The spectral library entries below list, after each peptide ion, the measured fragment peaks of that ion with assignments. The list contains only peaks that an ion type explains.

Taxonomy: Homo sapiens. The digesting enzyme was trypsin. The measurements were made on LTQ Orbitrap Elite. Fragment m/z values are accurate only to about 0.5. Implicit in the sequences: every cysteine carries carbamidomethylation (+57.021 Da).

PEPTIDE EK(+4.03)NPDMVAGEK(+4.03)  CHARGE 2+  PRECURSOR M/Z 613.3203
244.07|6 [b2-H2O+]
358.09|3 [b3-H2O+]
376.14|5 [b3+]
408.23|2 [y4+]
482.78|3 [y9++]
548.99|6 [y10++]
604.45|100 [precursor-H2O++]
638.33|3 [y6+]
801.47|2 [b7-NH3+]
850.45|22 [y8+]
851.42|6 [y8+ isotope]
964.51|14 [y9+]
965.48|4 [y9+ isotope]
Chance of being right: 99%